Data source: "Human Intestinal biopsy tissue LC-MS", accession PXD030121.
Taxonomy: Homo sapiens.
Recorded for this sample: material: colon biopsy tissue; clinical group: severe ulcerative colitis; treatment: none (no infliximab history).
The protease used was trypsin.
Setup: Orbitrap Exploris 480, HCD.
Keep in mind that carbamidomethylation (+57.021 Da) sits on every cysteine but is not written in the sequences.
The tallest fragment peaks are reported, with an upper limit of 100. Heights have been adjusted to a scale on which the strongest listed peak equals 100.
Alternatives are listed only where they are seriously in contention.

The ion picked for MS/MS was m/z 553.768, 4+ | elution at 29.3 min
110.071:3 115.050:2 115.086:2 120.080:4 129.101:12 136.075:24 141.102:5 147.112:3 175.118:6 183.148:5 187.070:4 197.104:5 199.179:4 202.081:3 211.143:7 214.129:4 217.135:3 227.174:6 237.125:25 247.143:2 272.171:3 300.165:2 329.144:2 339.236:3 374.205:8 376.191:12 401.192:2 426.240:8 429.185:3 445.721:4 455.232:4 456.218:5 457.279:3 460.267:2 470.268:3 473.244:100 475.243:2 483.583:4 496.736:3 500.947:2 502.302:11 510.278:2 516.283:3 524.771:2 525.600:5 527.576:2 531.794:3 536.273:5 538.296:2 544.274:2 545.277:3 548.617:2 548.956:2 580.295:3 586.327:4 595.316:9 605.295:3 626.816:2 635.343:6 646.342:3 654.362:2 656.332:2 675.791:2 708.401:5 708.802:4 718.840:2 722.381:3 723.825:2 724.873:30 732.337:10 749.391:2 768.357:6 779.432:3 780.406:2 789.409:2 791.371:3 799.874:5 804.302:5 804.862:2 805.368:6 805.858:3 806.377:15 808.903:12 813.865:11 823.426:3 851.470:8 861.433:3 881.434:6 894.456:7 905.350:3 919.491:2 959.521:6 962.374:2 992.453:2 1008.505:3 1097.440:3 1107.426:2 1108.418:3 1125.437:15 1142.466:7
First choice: GSFHCTNTGYKPLYIPSNR - confident, 99%
Elemental formula: C98H146N28O29S
Calculated mass: 2211.0531 Da
Bonds covered: 12 of 18
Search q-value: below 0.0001
Precursor neutral mass: 2211.043 Da
Stretches of unproven order: G1-H4, C5-N7, S17-N18
Ion assignments: [(110.071, "immonium H"), (120.080, "immonium F"), (136.075, "immonium Y"), (175.118, "y1"), (183.148, "PL-CO internal"), (202.081, "SN internal"), (211.143, "PL internal"), (237.125, "y4^2"), (339.236, "KPL internal"), (374.205, "PLY internal"), (376.191, "y3"), (401.192, "a4"), (429.185, "b4"), (455.232, "y4-H2O"), (456.218, "y4-NH3"), (473.244, "y4"), (502.302, "YKPL internal"), (586.327, "y5"), (654.362, "y11^2"), (675.791, "b12^2"), (723.825, "b13-NH3^2"), (732.337, "b13^2"), (749.391, "y6"), (804.302, "b7"), (804.862, "b14-H2O^2"), (813.865, "b14^2"), (905.350, "b8"), (959.521, "y8"), (962.374, "b9"), (1097.440, "a10"), (1107.426, "b10-H2O"), (1108.418, "b10-NH3"), (1125.437, "b10")]